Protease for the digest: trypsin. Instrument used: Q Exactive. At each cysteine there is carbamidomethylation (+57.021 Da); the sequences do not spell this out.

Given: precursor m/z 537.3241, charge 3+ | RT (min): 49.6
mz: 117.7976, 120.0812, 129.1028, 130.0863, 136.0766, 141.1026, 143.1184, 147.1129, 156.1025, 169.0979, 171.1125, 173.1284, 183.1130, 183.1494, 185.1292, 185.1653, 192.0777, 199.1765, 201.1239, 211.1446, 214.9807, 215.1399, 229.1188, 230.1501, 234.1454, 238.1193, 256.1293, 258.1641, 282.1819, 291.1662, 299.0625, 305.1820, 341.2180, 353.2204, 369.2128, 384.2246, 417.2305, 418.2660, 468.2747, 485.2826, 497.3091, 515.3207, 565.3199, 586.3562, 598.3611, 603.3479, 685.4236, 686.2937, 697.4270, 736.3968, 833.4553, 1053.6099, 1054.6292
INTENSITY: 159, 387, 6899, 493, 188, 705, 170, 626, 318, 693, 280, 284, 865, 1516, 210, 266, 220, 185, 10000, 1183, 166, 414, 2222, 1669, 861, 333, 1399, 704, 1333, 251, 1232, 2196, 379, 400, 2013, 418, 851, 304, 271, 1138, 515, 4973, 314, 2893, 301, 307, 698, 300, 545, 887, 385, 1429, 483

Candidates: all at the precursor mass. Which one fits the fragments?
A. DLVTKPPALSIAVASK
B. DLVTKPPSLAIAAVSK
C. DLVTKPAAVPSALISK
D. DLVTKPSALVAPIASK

Candidate D: DLVTKPSALVAPIASK. Matches among the b and y ions: 6 for A, 4 for B, 4 for C and 9 for D.

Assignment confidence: secure, 99%
Labelled peaks:
  129.10 y1-H2O
  130.09 y1-NH3
  141.10 internal AP-CO
  143.12 internal VA-CO
  147.11 y1
  169.10 internal AP
  171.11 internal VA
  183.15 internal PI-CO
  185.13 internal AL
  201.12 a2
  211.14 internal PI
  229.12 b2
  230.15 internal TK
  234.15 y2
  238.12 internal PSA-H2O
  256.13 internal PSA
  258.16 y5++
  282.18 internal API
  305.18 y3
  353.22 internal APIA
  369.21 internal PSAL
  384.22 internal KPSA
  418.27 y4
  497.31 y5-H2O
  515.32 y5
  586.36 y6
  685.42 y7